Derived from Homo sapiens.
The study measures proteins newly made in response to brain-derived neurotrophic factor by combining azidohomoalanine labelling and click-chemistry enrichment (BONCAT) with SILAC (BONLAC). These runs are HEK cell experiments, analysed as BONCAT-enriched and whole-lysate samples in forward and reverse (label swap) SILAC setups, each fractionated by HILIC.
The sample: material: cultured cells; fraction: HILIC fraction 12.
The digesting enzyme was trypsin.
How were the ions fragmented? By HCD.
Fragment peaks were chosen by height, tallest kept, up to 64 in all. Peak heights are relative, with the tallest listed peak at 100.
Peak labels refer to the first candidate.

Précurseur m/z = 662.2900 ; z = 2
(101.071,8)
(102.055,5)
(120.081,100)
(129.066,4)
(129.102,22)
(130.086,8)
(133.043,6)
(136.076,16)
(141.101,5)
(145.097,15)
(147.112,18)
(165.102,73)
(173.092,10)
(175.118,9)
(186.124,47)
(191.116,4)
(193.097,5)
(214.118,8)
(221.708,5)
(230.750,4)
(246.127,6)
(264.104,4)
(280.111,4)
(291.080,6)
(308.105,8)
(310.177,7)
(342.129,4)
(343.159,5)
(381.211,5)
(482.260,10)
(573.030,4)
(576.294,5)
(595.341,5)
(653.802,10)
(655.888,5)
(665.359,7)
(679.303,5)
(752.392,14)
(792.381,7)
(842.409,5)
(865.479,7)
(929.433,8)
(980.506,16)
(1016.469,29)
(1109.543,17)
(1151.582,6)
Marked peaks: 147.112 y1; 310.177 y2; 381.211 y3; 482.260 y4; 595.341 y5; 842.409 y7; 929.433 y8; 1016.469 y9; 308.105 b2; 129.102 y1-18; 130.086 y1-17; 280.111 a2; 120.081 Imm-F; 133.043 Imm-C(cam); 136.076 Imm-Y
Peptide: FC[Carbamidomethyl]SSSC[Carbamidomethyl]ITAYK
Confidence in the match: very strong
Alternatives: none found
Formula: C56H86N14O19S2 | Theoretical neutral mass: 1322.5635 Da | Precursor mass error: +1.5 ppm | Matched intensity: 43% | Backbone bonds with an ion: 8 of 10 | Protein: Zinc finger MYM-type protein 4 (ZMYM4, Q5VZL5) | Residues: 512-522 | Taxon: Homo sapiens